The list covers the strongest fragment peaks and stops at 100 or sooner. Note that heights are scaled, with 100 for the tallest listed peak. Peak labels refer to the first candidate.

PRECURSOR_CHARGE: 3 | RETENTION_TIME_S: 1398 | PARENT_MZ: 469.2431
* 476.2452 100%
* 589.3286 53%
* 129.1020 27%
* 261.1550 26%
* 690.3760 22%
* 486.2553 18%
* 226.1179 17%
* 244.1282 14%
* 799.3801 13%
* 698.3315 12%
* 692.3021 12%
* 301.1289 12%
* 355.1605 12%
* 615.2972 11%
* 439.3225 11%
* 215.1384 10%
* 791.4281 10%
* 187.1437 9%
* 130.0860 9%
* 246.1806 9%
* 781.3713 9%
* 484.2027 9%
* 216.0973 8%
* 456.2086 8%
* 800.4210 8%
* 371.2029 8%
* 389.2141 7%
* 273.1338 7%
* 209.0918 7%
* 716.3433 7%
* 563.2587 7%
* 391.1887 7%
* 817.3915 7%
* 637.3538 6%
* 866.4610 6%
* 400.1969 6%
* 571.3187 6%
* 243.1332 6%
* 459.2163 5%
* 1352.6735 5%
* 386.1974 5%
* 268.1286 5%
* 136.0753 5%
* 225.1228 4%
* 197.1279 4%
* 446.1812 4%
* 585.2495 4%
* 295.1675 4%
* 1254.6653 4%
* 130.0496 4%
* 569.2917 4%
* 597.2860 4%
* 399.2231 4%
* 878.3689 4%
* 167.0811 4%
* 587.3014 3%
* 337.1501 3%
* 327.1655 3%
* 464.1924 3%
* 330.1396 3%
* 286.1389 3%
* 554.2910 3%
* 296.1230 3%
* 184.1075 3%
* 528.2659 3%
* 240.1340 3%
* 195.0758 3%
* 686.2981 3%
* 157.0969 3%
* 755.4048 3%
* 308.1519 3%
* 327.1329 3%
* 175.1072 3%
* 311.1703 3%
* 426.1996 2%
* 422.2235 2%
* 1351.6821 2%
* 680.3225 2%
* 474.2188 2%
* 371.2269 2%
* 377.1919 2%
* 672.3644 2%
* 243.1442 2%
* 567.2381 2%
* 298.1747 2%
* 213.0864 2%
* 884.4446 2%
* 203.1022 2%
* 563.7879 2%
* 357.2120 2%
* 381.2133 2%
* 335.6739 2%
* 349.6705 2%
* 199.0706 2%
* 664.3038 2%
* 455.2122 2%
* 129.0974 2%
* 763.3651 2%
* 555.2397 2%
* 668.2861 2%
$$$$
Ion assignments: [(261.1550, "y(2) +NK"), (389.2141, "y(3) +Q"), (476.2452, "y(4) +S"), (589.3286, "y(5) +L"), (295.1675, "y(5)++"), (690.3760, "y(6) +T"), (791.4281, "y(7) +T"), (244.1282, "b(2) +DK"), (486.2553, "b(4) +EI"), (615.2972, "b(5) +E"), (308.1519, "b(5)++"), (716.3433, "b(6) +T"), (817.3915, "b(7) +T"), (129.1020, "y(1)-H2O"), (130.0860, "y(1)-NH3"), (243.1442, "y(2)-H2O"), (371.2029, "y(3)-H2O"), (459.2163, "y(4)-NH3"), (571.3187, "y(5)-H2O"), (672.3644, "y(6)-H2O"), (226.1179, "b(2)-H2O"), (355.1605, "b(3)-H2O"), (597.2860, "b(5)-H2O"), (698.3315, "b(6)-H2O"), (349.6705, "b(6)-H2O++"), (799.3801, "b(7)-H2O"), (400.1969, "b(7)-H2O++"), (587.3014, "a(5)"), (175.1072, "int. TT-CO"), (187.1437, "int. TL-CO"), (197.1279, "int. TL-H2O"), (203.1022, "int. TT"), (215.1384, "int. TL"), (216.0973, "int. SQ"), (225.1228, "int. EI-H2O"), (243.1332, "int. EI"), (330.1396, "int. SQN"), (371.2269, "int. KEI")]
Putative IDs:
- DKEIETTLSQNK, secure
Mods: none; Molecular formula: C58H100N16O24; Share of listed intensity explained: 65%; Bond coverage: 8 of 11; Taxon: Staphylococcus aureus; Neutral mass: 1404.707 Da

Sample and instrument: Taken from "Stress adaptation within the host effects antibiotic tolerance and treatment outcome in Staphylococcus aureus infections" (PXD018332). The sample analysed here came from Staphylococcus aureus. Experimental condition: extract: insoluble protein fraction, trypsin digest. The digesting enzyme was trypsin. Acquisition was done on Q Exactive.